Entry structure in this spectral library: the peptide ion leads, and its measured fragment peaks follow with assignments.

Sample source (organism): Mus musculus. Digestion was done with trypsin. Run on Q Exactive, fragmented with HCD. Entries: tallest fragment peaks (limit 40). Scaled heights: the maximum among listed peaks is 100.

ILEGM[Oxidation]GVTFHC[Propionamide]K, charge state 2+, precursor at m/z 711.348
(104.107, 34)
(110.071, 24) (immonium H)
(120.080, 22) (immonium F)
(122.071, 48)
(129.102, 37) (y1-H2O)
(130.086, 16) (y1-NH3)
(136.075, 22)
(138.054, 20)
(147.112, 24) (y1)
(175.118, 29)
(199.180, 100) (a2)
(206.104, 71)
(206.117, 22)
(206.126, 21)
(206.134, 19)
(227.175, 58) (b2)
(232.140, 19)
(237.097, 20)
(302.873, 16)
(321.158, 44) (y2)
(352.124, 30)
(423.160, 18)
(458.217, 42) (y3)
(589.259, 23) (y10-H2O++)
(605.285, 21) (y4)
(650.362, 19)
(654.805, 16) (y11++)
(706.333, 41) (y5)
(813.423, 30)
(862.422, 37) (y7)
(999.484, 29)
(1002.479, 33) (y9-CH4SO)
(1050.518, 24)
(1066.475, 18) (y9)
(1070.520, 27)
(1131.523, 25) (y10-CH4SO)
(1185.548, 17)
(1195.517, 24) (y10)
(1272.579, 19)
(1327.590, 33)
Conf.: 90%